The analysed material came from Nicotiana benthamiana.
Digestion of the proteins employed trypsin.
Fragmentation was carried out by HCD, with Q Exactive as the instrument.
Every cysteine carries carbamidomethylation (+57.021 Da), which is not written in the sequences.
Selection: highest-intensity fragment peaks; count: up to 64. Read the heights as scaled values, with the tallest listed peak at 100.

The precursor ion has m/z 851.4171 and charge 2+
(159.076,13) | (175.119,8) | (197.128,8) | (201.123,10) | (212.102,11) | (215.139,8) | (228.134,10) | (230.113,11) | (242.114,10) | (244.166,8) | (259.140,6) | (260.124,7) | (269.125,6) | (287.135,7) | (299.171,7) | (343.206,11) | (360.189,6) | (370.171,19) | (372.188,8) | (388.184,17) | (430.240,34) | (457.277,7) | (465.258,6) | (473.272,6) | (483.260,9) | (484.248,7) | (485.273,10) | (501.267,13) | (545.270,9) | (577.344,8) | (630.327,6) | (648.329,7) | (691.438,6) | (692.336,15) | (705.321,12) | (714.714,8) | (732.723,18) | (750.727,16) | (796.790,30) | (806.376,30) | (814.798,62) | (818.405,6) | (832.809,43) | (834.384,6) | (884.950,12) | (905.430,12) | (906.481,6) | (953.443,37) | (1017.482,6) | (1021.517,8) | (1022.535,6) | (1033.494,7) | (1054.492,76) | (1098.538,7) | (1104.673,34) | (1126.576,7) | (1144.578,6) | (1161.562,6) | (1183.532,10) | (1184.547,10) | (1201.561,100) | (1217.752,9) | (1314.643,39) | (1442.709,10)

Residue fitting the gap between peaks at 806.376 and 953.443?
The match is phenylalanine (F): gap 147.067, residue mass 147.068.

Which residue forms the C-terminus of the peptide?
Arginine, i.e. R.

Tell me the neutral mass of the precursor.
1700.820 Da, found by subtracting 1.00728 from the m/z and multiplying the difference by 2.

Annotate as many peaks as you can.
{"175.12": "y1 +R", "343.21": "y3 +PA", "430.24": "y4 +S", "545.27": "y5 +D", "692.34": "y6 +F", "806.38": "y7 +N", "953.44": "y8 +F", "1054.49": "y9 +T", "1201.56": "y10 +F", "1314.64": "y11 +L", "1442.71": "y12 +Q", "159.08": "b2 +TG", "260.12": "b3 +T", "388.18": "b4 +Q", "501.27": "b5 +L", "648.33": "b6 +F", "1184.55": "y10-NH3", "242.11": "b3-H2O", "370.17": "b4-H2O", "483.26": "b5-H2O", "630.33": "b6-H2O", "360.19": "a4", "473.27": "a5", "212.10": "TQ-H2O internal", "230.11": "TQ internal", "269.13": "GTQ-H2O internal", "287.14": "GTQ internal"}

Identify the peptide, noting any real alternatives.
TGTQLFTFNFDSPAR (0.99)